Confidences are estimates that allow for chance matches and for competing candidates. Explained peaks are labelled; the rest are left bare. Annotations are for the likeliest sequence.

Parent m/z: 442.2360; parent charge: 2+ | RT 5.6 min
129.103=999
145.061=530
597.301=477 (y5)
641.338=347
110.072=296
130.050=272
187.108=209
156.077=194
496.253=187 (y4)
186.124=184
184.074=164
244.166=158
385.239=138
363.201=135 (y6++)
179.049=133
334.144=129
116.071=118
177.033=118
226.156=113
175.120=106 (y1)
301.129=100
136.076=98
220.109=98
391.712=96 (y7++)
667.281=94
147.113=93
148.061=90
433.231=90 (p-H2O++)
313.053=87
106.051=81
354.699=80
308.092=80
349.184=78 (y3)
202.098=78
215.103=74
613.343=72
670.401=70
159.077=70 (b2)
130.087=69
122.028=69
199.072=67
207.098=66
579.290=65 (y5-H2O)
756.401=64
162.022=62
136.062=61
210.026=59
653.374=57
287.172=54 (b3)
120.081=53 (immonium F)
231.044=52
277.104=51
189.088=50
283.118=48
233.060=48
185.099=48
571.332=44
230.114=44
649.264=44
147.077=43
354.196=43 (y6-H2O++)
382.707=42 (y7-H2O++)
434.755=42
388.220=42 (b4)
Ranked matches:
  TGKTFSSR	0.99
Modified residues: none
Chemical formula: C37H62N12O13
Calculated mass: 882.4559 Da
Precursor mass error: +1.7 ppm
Cleavages seen: 6 of 7
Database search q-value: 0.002
Protein: Actin-related protein 2/3 complex subunit 2 (Arpc2, Q9CVB6)
Taxon: Mus musculus
Neutral mass: 882.457 Da

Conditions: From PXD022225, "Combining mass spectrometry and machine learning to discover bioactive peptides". Species of origin: Mus musculus. Heat-stabilized tissue extracted with 0.5% acetic acid or 6 M urea, 10 kDa MWCO filtration, C8 StageTips, no reduction/alkylation; nano-LC C18 160 min gradient on Q Exactive/QE HF, top6 HCD DDA. Conditions of this sample: material: liver; strain: C57BL/KS; genotype: Lepr db/+; health: lean control; time: age 15 weeks. Keep in mind that nobody digested this sample with a protease before measuring it. The peptide ions were fragmented by HCD.